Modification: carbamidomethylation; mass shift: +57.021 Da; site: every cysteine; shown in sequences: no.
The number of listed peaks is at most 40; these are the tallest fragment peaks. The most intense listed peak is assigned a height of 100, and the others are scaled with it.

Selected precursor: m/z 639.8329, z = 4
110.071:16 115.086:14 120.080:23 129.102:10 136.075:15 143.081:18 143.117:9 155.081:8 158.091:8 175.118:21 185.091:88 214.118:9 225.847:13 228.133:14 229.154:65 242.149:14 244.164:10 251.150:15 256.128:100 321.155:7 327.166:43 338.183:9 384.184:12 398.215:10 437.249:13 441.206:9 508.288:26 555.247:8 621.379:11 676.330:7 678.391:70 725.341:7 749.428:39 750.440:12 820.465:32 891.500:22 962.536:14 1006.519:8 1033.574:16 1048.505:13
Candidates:
* (ac)-AAAAGGGGPGTAVGATGSGIAAAAAGLAVYR | 99%
Modifications: acetylation on the N-terminus
Error: -2.6 ppm
Intensity explained: 73%
Bond coverage: 16 of 30
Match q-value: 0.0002
Observed mass: 2555.302 Da
Order taken from the database: A1-A2, P9-I20, G26-L27
Ions assigned: 115.086 is internal-AA-CO | 136.075 is imm. Y | 143.081 is internal-AA | 155.081 is internal-GP | 158.091 is y1-NH3 | 175.118 is y1 | 185.091 is b2 | 214.118 is internal-AAA | 228.133 is a3 | 242.149 is internal-GIA | 256.128 is b3 | 321.155 is y2-NH3 | 327.166 is b4 | 338.183 is y2 | 384.184 is b5 | 437.249 is y3 | 441.206 is b6 | 508.288 is y4 | 555.247 is b8 | 678.391 is y6 | 749.428 is y7 | 820.465 is y8 | 891.500 is y9 | 962.536 is y10 | 1033.574 is y11

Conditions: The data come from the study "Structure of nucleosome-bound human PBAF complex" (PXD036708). This one is from Homo sapiens. The sample: strain: Expi293F; material: purified recombinant PBAF complex bound to acetylated nucleosome; treatment: DSS cross-linking with ADP-BeF3. The enzyme used for digestion was trypsin. The instrument was Q Exactive, and the fragmentation method was HCD.